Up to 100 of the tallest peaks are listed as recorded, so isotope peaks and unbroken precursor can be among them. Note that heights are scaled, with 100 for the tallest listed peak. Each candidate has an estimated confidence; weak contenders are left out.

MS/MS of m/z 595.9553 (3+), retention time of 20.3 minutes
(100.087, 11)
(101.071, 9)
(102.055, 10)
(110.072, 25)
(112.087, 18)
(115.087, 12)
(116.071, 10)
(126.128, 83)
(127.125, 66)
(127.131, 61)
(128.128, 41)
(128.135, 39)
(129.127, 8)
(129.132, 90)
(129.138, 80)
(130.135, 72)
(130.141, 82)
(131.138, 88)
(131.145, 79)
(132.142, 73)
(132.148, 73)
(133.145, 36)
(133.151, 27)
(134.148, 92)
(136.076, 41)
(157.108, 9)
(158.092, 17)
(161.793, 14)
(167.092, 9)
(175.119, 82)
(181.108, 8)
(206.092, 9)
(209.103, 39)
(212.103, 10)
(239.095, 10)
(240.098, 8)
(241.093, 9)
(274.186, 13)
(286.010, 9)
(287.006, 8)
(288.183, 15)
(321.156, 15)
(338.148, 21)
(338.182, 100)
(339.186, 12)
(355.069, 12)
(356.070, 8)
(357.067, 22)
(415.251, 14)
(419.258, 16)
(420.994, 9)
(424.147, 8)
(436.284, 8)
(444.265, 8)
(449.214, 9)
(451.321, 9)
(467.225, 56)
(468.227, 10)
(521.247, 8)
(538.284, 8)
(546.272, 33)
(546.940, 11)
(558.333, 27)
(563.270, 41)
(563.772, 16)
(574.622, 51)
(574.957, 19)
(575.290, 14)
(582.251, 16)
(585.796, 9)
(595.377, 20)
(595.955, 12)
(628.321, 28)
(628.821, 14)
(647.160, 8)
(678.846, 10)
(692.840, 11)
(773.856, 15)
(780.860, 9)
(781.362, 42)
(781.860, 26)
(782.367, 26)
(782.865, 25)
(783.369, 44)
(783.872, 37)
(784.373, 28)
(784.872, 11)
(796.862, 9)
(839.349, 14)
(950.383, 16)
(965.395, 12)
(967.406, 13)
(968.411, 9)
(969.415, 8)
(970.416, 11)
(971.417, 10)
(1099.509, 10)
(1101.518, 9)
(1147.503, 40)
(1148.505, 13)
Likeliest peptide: [TMTpro]-NRPM[Oxidation]QQEDEYR
Posterior probability: 99%
Other contenders: none found
Calculated monoisotopic mass: 1784.8436 Da
Precursor error: +0.2 ppm
Share of listed intensity explained: 67%
Bonds covered: 9 of 10
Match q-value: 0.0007
Protein: Autophagy-related protein 2 homolog B (ATG2B, Q96BY7)
Measured neutral mass: 1784.844 Da
Fragment ions:
101.071 immonium Q
102.055 immonium E
112.087 immonium R-17
126.128 reporter
127.125 reporter
127.131 reporter
128.128 reporter
128.135 reporter
129.127 reporter
129.132 reporter
129.138 reporter
130.135 reporter
130.141 reporter
131.138 reporter
131.145 reporter
132.142 reporter
132.148 reporter
133.145 reporter
133.151 reporter
134.148 reporter
136.076 immonium Y
157.108 y1-18
158.092 y1-17
175.119 y1
288.183 b2(2+)
321.156 y2-17
338.182 y2
339.186 y2 isotope
419.258 b1
449.214 y3-18
467.225 y3
468.227 y3 isotope
538.284 b6(2+)
558.333 b2-17
574.622 precursor-64(3+)
574.957 precursor-64(3+) isotope
575.290 precursor-64(3+) 2nd isotope
582.251 y4
595.955 precursor(3+)
839.349 y6
950.383 y7-17
967.406 y7
968.411 y7 isotope
969.415 y7 2nd isotope
1147.503 y9-64
1148.505 y9-64 isotope

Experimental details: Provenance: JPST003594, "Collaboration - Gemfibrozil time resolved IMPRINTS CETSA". Biological source: Homo sapiens. Sample conditions: strain: PC3; fraction: 18. Protein digestion was performed with trypsin. Fragment spectra were generated by HCD and measured on Q Exactive.